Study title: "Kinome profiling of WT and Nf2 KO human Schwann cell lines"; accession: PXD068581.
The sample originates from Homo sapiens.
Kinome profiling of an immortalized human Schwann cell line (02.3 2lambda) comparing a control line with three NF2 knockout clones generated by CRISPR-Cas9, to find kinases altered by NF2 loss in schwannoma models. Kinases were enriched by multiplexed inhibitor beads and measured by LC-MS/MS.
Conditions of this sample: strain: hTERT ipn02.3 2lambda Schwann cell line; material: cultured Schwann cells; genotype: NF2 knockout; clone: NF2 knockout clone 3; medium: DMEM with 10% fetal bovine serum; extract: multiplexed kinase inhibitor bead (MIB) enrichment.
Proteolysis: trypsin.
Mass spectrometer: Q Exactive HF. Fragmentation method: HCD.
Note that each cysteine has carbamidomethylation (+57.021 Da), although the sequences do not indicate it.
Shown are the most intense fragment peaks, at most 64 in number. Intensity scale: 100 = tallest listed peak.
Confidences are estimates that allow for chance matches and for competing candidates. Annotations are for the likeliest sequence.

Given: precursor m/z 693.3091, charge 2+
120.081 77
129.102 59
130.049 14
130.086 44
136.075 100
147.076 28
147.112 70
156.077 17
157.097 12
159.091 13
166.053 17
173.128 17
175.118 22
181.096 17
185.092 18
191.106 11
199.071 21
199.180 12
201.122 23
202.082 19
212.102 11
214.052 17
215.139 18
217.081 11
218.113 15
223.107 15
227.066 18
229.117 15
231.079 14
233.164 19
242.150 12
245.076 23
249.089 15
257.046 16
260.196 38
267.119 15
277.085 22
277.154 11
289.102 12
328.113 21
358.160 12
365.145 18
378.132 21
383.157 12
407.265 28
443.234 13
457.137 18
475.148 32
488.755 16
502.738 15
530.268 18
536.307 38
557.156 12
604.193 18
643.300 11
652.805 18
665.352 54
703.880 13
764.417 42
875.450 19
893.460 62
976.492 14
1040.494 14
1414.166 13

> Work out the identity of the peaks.
120.081 immonium F; 129.102 y1-H2O; 130.086 y1-NH3; 147.112 y1; 201.122 internal EV-CO; 217.081 a2; 227.066 b2-H2O; 229.117 internal EV; 231.079 internal TM(ox)-H2O; 245.076 b2; 249.089 internal TM(ox); 260.196 y2; 277.085 internal M(ox)E; 328.113 b3-H2O; 358.160 internal EVE; 378.132 internal TM(ox)E; 407.265 y3; 475.148 b4-H2O; 536.307 y4; 604.193 b5-H2O; 665.352 y5; 764.417 y6; 875.450 y7-H2O; 893.460 y7; 976.492 y8-CH4SO; 1040.494 y8

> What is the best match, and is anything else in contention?
EDTM(ox)EVEEFLK
Confidence: 99%

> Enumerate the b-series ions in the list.
b2.

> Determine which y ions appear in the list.
y1, y2, y3, y4, y5, y6, y7 and y8.

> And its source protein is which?
Tyrosine-protein kinase ABL1 (ABL1, P00519), residues 275 to 285 (not unique: other genes encoding it, 1).

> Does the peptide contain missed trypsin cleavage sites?
Missed sites: 0.